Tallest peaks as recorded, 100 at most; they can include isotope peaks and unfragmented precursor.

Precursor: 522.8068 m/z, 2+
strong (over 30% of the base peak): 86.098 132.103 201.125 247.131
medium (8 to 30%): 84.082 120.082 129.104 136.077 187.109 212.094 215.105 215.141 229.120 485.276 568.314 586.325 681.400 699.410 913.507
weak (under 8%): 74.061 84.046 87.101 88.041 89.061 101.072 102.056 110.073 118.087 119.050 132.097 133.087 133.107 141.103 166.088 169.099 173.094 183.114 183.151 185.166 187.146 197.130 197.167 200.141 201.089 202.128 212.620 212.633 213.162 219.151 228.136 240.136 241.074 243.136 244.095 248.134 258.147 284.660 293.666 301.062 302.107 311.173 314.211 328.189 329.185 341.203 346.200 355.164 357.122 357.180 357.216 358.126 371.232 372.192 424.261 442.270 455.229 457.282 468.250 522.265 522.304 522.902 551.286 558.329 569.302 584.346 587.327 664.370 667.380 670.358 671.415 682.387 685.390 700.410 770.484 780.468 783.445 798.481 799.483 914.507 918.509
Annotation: imm T (74.061); imm E-18 (84.046); imm K-17 (84.082); imm L/I (86.098); imm L/I 13C (87.101); imm D (88.041); imm E (102.056); y1 (132.103); y1 13C (133.107); int(IV-28) (185.166); int(VD-28) (187.109); int(IT-28) (187.146); int(IT-18) (197.130); int(NI-28) (200.141); int(IV) (213.162); int(VD) (215.105); int(IT) (215.141); int(NI) (228.136); y2-18 (229.120); b2-18 (240.136); int(EN) (244.095); y2 (247.131); y2 13C (248.134); b2 (258.147); b5-18^2 (284.660); b5^2 (293.666); int(NIT-18) (311.173); int(TIV) (314.211); y3-18 (328.189); int(NIT) (329.185); b6-18^2 (341.203); y3 (346.200); b3-17 (355.164); int(ENI) (357.180); b3 (372.192); int(NITI) (442.270); a4 (457.282); b4-17 (468.250); b4 (485.276); a5 (558.329); b5-18 (568.314); b5-17 (569.302); b5 (586.325); b5 13C (587.327); a6 (671.415); b6-18 (681.400); b6-17 (682.387); b6 (699.410); b6 13C (700.410); a7 (770.484); b7-18 (780.468); b7 (798.481); b7 13C (799.483); b8 (913.507); b8 13C (914.507)
Rank 1: KENITIVDI
Probability: 99%
PTMs: none
Molecular formula: C46H81N11O16
Monoisotopic mass: 1043.5863 Da
Share of listed intensity explained: 72%
Protein match: Transmembrane protein 126A (TMEM126A, Q9H061)
Position in protein: 9-17
Protein's organism: Homo sapiens
Stretches of unproven order: K1-E2

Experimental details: Sample species: Homo sapiens. The samples were not digested with a protease. Run on Q Exactive HF, fragmented with HCD.